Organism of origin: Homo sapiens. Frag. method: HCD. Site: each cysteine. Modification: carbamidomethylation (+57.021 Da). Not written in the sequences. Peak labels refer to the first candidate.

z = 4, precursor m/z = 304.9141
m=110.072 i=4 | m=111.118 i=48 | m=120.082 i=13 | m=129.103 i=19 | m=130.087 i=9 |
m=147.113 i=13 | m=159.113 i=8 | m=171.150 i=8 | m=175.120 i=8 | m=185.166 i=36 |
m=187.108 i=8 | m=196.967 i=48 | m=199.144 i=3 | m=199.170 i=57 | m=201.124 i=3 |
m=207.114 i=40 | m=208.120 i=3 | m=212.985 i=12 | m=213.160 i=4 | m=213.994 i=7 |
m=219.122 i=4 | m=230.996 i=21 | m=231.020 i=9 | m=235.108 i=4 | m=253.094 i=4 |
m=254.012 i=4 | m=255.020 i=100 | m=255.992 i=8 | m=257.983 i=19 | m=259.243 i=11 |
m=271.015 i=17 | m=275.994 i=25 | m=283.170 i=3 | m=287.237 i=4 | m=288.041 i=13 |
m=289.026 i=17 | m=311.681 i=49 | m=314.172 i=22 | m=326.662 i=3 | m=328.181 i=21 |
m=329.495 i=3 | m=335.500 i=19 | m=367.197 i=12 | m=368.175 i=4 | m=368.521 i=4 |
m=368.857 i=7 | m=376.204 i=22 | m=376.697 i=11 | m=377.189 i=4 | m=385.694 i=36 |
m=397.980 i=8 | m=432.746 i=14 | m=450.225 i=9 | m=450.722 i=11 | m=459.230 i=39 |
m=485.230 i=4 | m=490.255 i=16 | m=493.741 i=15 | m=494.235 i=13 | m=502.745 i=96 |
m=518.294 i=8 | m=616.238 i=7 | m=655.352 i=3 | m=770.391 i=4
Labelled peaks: y_1 +K at 147.113; y_4 +ENK at 518.294; y_5 +H at 655.352; y_5++ at 328.181; y_5+++ at 219.122; y_6++ +D at 385.694; y_7++ +F at 459.230; y_8++ +S at 502.745; y_8+++ at 335.500; y_9+++ +V at 368.521; b_2 +LV at 213.160; y_1-H2O at 129.103; y_1-NH3 at 130.087; y_7-H2O++ at 450.225; y_8-H2O++ at 493.741; y_8-NH3++ at 494.235; a_2 at 185.166; immonium H at 110.072; immonium F at 120.082
Peptide call: LVSFDHENKK, probability 0.99
Formula: C54H85N15O17 | Error: +2.1 ppm | Explained intensity: 34% | Bond coverage: 7 of 9 | From protein: Glutamate--cysteine ligase catalytic subunit (GCLC, P48506) | Residues: 55-64 | Neutral mass: 1215.627 Da | Order taken from the database: E7-K9